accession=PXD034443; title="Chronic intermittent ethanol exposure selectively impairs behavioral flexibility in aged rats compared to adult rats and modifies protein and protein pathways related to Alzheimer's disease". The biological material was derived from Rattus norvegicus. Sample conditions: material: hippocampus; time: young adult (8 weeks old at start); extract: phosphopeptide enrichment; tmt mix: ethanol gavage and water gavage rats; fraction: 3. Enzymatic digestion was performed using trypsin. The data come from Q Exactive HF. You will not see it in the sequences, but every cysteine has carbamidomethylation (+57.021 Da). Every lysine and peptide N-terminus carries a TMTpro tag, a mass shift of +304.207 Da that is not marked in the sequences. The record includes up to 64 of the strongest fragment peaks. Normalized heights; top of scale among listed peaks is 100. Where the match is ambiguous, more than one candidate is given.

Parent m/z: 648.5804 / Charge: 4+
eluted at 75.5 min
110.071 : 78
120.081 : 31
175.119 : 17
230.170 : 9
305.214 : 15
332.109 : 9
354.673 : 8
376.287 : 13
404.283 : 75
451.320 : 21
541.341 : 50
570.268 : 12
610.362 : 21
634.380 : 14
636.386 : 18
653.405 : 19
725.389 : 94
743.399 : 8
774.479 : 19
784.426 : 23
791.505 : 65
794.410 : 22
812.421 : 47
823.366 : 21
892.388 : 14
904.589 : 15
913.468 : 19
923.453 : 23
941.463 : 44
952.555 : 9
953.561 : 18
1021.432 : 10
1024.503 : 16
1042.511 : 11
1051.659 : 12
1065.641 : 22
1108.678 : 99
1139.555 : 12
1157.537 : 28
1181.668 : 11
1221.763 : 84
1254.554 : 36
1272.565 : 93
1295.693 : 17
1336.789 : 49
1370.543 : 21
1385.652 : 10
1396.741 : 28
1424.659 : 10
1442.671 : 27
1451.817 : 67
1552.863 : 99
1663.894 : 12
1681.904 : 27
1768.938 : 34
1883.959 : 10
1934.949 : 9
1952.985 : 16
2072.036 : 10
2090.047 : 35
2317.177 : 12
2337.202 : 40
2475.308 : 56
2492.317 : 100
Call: VHS[Phospho]DSETDDIGFIPSKR (0.95)
Modifications: phosphorylation on S3
Calculated mass: 2590.2925 Da
Bond coverage: 14 of 16
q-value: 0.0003
Order taken from the database: P14-K16
Interpreted peaks:
110.071	immonium H
120.081	immonium F
175.119	y1
305.214	whole tag
332.109	internal DSE
354.673	b3(2+)
376.287	a1
404.283	b1
541.341	b2
610.362	b3-H3PO4
725.389	b4-H3PO4
774.479	y4-NH3
791.505	y4
812.421	b5-H3PO4
823.366	b4
892.388	b5-H2O
904.589	y5
941.463	b6-H3PO4
1021.432	b6-H2O
1042.511	b7-H3PO4
1051.659	y6
1108.678	y7
1157.537	b8-H3PO4
1221.763	y8
1272.565	b9-H3PO4
1336.789	y9
1370.543	b9
1385.652	b10-H3PO4
1442.671	b11-H3PO4
1451.817	y10
1552.863	y11
1663.894	y12-H2O
1681.904	y12
1768.938	y13
1883.959	y14
1952.985	y15-H3PO4
2090.047	y16-H3PO4